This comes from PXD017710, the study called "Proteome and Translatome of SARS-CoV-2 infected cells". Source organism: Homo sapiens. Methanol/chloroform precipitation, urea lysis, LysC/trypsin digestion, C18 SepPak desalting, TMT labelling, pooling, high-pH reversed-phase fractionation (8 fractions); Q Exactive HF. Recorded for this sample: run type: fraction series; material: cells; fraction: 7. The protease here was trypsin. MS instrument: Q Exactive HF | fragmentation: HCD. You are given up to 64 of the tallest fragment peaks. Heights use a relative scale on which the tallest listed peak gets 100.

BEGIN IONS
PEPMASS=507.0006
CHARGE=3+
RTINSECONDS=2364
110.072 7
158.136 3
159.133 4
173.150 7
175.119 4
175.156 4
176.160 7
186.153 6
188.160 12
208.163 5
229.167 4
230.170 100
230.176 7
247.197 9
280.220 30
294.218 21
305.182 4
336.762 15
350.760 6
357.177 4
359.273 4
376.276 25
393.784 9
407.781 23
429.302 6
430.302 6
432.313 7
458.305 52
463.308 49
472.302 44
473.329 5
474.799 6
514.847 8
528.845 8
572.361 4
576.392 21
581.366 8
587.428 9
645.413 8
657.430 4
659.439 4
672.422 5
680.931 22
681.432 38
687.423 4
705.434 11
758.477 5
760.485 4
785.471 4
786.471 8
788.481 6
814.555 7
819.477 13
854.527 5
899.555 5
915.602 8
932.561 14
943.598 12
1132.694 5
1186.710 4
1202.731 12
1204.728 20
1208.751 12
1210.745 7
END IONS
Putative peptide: (tmt)-K(tmt)LNEISK(tmt), probability 95%
Modified residues: a TMT 6/10/11-plex tag on the N-terminus, a TMT 6/10/11-plex tag on K1 and a TMT 6/10/11-plex tag on K7
Molecular formula: C60[13C]12H126N13[15N]3O18
Calculated monoisotopic mass: 1517.9750 Da
Share of listed intensity explained: 48%
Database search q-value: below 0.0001
Stretches of unproven order: none
Labelled peaks: 230.170 is intact tag; 294.218 is b1(2+); 350.760 is b2(2+); 357.177 is internal LNE; 376.276 is y1; 407.781 is b3(2+); 463.308 is y2; 472.302 is b4(2+); 528.845 is b5(2+); 572.361 is b6(2+); 576.392 is y3; 587.428 is b1; 687.423 is y4-H2O; 705.434 is y4; 814.555 is b3; 819.477 is y5; 915.602 is a4; 932.561 is y6; 943.598 is b4